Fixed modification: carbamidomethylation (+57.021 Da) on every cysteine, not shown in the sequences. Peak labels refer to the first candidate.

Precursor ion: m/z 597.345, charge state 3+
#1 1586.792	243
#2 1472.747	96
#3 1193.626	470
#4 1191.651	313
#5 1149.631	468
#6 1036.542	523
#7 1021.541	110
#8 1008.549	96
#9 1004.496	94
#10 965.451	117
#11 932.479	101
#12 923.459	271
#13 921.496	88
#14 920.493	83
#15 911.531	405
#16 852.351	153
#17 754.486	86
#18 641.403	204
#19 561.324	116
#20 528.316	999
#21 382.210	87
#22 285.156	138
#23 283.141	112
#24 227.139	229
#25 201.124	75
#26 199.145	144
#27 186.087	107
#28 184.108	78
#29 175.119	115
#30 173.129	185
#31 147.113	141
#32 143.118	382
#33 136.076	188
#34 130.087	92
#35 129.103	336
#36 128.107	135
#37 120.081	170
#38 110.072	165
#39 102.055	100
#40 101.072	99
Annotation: 147.113 y1+, 528.316 y5+, 641.403 y6+, 754.486 y7+, 923.459 b9+, 1036.542 b10+, 1149.631 b11+, 129.103 y1-H2O+, 130.087 y1-NH3+, 1008.549 a10+, 283.141 int. PAN, 285.156 int. ANV, 382.210 int. PANV, 110.072 imm. H
Best candidate: IKTHPSGSDLLIPANVK
Confidence in the match: 90%
Competing matches: none
Modified residues: none
Bond coverage: 5 of 16
Measured neutral mass: 1789.013 Da

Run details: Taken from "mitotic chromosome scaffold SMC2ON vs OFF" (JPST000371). Sample from Gallus gallus. The peptides result from digestion with trypsin. Measured on LTQ Orbitrap Velos.